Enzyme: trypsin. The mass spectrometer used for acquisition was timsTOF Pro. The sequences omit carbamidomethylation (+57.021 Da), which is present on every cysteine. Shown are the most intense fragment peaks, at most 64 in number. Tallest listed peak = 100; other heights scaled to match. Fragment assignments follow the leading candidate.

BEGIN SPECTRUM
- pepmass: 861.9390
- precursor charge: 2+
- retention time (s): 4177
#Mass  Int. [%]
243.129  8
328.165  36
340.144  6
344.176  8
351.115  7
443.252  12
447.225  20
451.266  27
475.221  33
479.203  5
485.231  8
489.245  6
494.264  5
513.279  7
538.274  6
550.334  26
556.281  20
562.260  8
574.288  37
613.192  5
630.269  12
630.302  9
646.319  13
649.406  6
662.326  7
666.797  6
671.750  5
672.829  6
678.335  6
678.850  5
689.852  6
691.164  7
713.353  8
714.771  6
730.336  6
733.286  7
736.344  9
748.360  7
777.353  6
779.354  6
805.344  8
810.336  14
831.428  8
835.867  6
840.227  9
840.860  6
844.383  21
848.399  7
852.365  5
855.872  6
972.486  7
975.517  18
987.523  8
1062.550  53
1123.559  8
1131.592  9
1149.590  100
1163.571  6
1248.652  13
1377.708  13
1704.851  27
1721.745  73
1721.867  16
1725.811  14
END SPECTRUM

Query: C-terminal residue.
Arginine, i.e. R.

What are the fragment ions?
* 451.266 = y3
* 550.334 = y4
* 649.406 = y5
* 975.517 = y8
* 1062.550 = y9
* 1149.590 = y10
* 1248.652 = y11
* 1377.708 = y12
* 475.221 = b4
* 574.288 = b5
* 748.360 = b7
* 1131.592 = y10-H2O
* 328.165 = b3-H2O
* 556.281 = b5-H2O
* 730.336 = b7-H2O
* 844.383 = b8-H2O
* 447.225 = a4
* 443.252 = int TIEV

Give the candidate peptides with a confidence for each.
- MTIEVSSNPDVVYLR (0.99)

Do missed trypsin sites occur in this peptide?
None were missed.

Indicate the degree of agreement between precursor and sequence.
The theoretical value, m/z 861.9402, yields a relative error of -1.4 ppm.

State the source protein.
Uncharacterized protein LOC122135912 isoform X1 (LOC122135912, A0A9Q9VYF0, Cyprinus carpio), residues 315 to 329.

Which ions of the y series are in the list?
y3, y4, y5, y8, y9, y10, y11 and y12.